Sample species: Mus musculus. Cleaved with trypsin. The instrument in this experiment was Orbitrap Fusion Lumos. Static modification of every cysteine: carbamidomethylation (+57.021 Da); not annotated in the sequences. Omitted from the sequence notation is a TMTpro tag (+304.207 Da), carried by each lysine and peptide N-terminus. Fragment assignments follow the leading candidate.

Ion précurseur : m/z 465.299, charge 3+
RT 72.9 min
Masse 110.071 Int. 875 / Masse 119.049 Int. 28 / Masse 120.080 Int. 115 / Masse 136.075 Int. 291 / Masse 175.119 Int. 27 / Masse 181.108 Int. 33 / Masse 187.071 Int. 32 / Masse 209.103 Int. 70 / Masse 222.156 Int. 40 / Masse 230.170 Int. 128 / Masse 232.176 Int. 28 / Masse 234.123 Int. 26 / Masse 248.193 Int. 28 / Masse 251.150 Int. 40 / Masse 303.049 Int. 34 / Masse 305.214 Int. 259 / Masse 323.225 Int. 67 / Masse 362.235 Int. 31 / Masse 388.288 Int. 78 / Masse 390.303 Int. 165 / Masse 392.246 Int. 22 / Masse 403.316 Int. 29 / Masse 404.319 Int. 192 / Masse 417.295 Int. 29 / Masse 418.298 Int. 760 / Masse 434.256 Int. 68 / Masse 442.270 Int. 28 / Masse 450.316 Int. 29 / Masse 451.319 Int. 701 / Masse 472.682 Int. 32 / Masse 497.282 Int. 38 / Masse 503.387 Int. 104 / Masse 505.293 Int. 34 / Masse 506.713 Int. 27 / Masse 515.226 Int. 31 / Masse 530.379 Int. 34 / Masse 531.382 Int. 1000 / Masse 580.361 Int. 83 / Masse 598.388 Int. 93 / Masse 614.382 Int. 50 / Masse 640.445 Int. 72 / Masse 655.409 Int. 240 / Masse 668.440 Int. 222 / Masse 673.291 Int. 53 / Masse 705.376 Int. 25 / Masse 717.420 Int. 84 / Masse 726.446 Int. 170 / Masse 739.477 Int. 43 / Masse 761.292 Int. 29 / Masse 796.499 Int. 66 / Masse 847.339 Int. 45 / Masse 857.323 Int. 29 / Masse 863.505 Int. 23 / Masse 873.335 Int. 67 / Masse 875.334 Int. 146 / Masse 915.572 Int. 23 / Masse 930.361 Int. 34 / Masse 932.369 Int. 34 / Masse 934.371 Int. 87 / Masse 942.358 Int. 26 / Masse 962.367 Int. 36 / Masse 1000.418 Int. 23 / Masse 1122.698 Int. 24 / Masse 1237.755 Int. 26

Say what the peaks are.
451.319 = y1 | 598.388 = y2 | 655.409 = y3 | 726.446 = y4 | 863.505 = y5 | 418.298 = b1 | 531.382 = b2 | 668.440 = b3 | 739.477 = b4 | 796.499 = b5 | 390.303 = a1 | 503.387 = a2 | 640.445 = a3 | 181.108 = internal-HA-CO | 209.103 = internal-HA | 251.150 = internal-LH | 110.071 = Imm-H | 120.080 = Imm-F | 305.214 = intact tag

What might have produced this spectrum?
LLHAGFK - 90%; else ILHAGFK - 5%

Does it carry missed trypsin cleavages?
The peptide contains none.

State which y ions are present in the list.
y1, y2, y3, y4 and y5.

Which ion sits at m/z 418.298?
m/z: 418.298 | Ion: b1 | Description: the first residue (L), charge 1+